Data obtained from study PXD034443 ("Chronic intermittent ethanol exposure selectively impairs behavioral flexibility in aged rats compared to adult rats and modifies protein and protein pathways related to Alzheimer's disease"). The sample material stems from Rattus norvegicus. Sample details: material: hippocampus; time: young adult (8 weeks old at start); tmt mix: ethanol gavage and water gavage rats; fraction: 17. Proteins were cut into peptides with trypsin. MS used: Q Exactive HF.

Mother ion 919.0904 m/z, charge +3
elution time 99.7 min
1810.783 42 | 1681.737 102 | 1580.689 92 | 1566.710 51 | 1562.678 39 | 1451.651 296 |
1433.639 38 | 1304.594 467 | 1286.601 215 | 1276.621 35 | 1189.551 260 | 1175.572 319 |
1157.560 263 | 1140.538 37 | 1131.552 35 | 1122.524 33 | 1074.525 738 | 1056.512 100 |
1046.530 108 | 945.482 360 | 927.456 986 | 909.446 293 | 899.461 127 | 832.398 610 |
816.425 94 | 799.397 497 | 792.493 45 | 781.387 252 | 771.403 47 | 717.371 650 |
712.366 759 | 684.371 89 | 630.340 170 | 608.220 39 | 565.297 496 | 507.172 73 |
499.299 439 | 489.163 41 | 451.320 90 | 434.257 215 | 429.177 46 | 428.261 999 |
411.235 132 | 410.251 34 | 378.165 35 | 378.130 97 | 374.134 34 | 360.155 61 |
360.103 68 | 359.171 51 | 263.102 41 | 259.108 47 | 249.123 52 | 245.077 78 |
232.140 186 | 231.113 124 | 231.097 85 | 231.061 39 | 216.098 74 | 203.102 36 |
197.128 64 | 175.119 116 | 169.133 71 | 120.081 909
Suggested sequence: (+304.21)-EMFSQFTEFDDELDSMAPVGR
Probability: 99%
Modifications: a TMTpro tag on the N-terminus
Chemical formula: C114[13C]7H180N26[15N]2O41S2
Monoisotopic mass: 2754.2478 Da
Mass error: +0.6 ppm
Share of listed intensity explained: 92%
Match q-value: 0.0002
Observed mass: 2754.249 Da
Peak assignments: 175.119 y1 +R, 232.140 y2 +G, 428.261 y4 +PV, 499.299 y5 +A, 630.340 y6 +M, 717.371 y7 +S, 832.398 y8 +D, 945.482 y9 +L, 1189.551 y11 +DE, 1451.651 y13 +FD, 1580.689 y14 +E, 434.257 b1 +(+304.21)-E, 565.297 b2 +M, 712.366 b3 +F, 799.397 b4 +S, 927.456 b5 +Q, 1074.525 b6 +F, 1175.572 b7 +T, 1566.710 b10 +EFD, 1681.737 b11 +D, 1810.783 b12 +E, 410.251 y4-18, 411.235 y4-17, 1433.639 y13-18, 1562.678 y14-18, 781.387 b4-18, 909.446 b5-18, 1056.512 b6-18, 1157.560 b7-18, 1286.601 b8-18, 684.371 a3, 771.403 a4, 899.461 a5, 1046.530 a6, 169.133 internal PV-28, 197.128 internal PV, 203.102 internal TE-28, 216.098 internal SQ, 231.061 internal DD, 231.097 internal TE, 231.113 internal FT-18, 245.077 internal DE, 249.123 internal FT, 263.102 internal FD, 360.103 internal DDE, 360.155 internal FTE-18, 378.130 internal FDD, 378.165 internal FTE, 507.172 internal EFDD, 120.081 F immonium